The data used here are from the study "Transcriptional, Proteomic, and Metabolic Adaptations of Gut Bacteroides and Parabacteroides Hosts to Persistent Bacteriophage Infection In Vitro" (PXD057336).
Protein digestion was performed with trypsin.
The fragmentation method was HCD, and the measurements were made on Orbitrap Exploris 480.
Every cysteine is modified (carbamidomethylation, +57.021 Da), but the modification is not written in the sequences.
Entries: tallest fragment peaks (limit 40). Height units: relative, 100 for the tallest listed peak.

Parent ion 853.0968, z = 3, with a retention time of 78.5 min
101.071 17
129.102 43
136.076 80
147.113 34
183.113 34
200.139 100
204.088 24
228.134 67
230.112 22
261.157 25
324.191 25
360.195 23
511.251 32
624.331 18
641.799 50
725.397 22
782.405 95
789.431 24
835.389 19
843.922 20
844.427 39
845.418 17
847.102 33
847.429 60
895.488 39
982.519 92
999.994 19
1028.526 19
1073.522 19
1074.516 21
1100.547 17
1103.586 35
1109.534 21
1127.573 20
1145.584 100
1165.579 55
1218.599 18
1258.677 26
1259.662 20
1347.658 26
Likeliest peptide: QVLADDEKNTNALYSLGTLSYNK (confidence 99%)
Formula: C111H177N29O40; Precursor mass error: -0.9 ppm; Explained intensity: 70%; Backbone bonds with an ion: 11 of 22; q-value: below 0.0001; Order not shown by the fragments: Q1-V2, L3-A4, D5-A12, G17-T18, S20-Y21
Peak labels:
y1	147.113
y2	261.157
y4	511.251
y5	624.331
y7	782.405
y8	895.488
y9	982.519
y10	1145.584
y11	1258.677
y19²⁺	1073.522
y21²⁺	1165.579
b2	228.134
y1-H2O	129.102
y10-H2O	1127.573
b3-NH3	324.191
b12-NH3²⁺	641.799
a1	101.071
a2	200.139
prec-H2O³⁺	847.102
prec-NH3³⁺	847.429
imm(Y)	136.076